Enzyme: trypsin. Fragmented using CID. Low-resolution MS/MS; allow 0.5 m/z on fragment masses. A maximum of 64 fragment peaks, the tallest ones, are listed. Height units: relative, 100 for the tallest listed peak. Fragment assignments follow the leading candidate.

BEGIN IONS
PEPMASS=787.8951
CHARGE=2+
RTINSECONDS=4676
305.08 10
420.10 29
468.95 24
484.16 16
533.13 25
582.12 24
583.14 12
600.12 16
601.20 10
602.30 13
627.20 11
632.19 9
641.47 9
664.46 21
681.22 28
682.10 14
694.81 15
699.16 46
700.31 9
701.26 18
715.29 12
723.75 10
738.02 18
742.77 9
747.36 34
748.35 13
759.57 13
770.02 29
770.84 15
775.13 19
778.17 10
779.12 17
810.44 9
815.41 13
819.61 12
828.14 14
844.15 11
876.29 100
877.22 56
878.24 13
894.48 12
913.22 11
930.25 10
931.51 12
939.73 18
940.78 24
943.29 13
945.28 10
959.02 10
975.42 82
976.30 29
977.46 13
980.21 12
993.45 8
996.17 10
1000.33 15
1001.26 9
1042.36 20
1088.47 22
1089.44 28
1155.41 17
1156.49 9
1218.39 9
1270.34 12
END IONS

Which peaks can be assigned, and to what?
y3 305.08
y4 420.10
y5 533.13
y6 632.19
y7 747.36
y8 876.29
y9 975.42
y10 1088.47
b5 600.12
b6 699.16
b8 943.29
b9 1042.36
b10 1155.41
b5-H2O 582.12
b6-H2O 681.22
b5-H2O iso1 583.14
b6-H2O iso1 682.10
b6 iso1 700.31
y7 iso1 748.35
y8 iso1 877.22
y9 iso1 976.30
b10 iso1 1156.49

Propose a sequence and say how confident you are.
EDLELVEDVLDSAK
P(correct): 99%